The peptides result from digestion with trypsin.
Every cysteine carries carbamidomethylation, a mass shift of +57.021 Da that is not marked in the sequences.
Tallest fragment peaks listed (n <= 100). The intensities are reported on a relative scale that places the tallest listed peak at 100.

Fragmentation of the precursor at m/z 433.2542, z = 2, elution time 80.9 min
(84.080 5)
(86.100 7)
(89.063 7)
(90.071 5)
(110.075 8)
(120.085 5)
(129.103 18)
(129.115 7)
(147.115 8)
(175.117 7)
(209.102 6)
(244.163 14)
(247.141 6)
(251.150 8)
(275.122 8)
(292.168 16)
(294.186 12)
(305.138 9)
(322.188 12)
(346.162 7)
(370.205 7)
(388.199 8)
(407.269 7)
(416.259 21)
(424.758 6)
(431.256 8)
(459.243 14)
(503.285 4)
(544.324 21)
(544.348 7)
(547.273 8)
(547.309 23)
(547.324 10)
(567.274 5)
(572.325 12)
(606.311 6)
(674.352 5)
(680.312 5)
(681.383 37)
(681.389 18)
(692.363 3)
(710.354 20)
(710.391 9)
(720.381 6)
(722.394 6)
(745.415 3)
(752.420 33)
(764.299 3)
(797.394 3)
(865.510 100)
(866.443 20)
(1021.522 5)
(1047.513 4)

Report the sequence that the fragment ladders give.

Precursor record: m/z 433.2542 | charge 2+ | neutral mass 864.494 Da.

y series, read from the C-terminus, beginning at water plus a proton (19.018):
y1 147.115: +128.097 = K
y2 294.186: +147.071 = F
y3 407.269: +113.083 = L/I
y4 544.324: +137.055 = H
y5 681.383: +137.059 = H
y6 752.420: +71.037 = A
How far from the last y ion to MH+? 113.08 = L/I

b series, read from the N-terminus, starting from a proton (1.007):
b? 322.188: +321.181 = an unread stretch
b? 459.243: +137.055 = H
b? 572.325: +113.082 = L/I
Taking water and the last b ion from MH+ leaves 275.17 = a gap that fits F + K (order open)

Sequence matched: IAHHIFK (theoretical mass 864.497 Da). The mass differences alone cannot distinguish L from I.

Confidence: secure, 99%
Peaks accounted for: 147.12 y1+, 294.19 y2+, 407.27 y3+, 544.32 y4+, 681.38 y5+, 752.42 y6+, 322.19 b3+, 459.24 b4+, 572.33 b5+, 129.10 y1-H2O+, 865.51 prec+, 346.16 AHH internal, 84.08 immonium K-NH3